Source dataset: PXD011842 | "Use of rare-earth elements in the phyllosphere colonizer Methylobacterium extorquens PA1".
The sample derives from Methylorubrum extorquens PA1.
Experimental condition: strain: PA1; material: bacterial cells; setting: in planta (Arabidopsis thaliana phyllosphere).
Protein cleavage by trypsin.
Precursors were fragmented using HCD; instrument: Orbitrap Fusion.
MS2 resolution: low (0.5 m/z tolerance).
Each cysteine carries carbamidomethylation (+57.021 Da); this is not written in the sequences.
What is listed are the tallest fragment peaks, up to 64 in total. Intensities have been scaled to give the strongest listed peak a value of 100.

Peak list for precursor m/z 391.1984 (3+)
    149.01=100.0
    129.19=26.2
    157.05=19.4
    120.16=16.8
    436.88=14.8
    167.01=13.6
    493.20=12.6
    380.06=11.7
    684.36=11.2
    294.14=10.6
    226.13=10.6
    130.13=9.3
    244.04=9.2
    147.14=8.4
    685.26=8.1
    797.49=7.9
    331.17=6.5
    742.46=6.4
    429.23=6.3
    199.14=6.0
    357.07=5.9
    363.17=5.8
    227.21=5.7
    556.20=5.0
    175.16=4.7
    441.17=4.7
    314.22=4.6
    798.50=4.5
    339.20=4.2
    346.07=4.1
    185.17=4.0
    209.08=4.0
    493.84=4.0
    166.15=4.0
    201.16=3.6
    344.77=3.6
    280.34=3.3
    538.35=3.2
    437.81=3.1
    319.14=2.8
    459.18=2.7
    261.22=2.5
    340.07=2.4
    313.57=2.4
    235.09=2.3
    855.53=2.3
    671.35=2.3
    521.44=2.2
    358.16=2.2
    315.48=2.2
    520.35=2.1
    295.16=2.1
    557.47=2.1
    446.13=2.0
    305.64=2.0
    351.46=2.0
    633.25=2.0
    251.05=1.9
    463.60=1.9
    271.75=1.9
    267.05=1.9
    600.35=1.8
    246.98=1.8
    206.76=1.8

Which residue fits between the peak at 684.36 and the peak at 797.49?
The step is 113.13; leucine or isoleucine (L/I) has residue mass 113.08 and matches it.

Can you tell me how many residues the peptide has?
It has 10 residues.

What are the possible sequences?
1. MDKIGADFFK 99%

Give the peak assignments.
y1-H2O 129.19, Imm-F 120.16, y6 684.36, y2 294.14, y1 147.14, y7 797.49, y4 556.20, y5++ 314.22, y7 isotope 798.50

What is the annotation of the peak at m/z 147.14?
The ion y1 gives the peak at m/z 147.14; it corresponds to the last residue (K), charge 1+.

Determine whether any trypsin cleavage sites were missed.
Yes; the enzyme missed 1, after K3.

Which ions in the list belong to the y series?
y1, y2, y4, y5, y6 and y7.

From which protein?
Elongation factor G (fusA, A9W4P8), residues 137 to 146.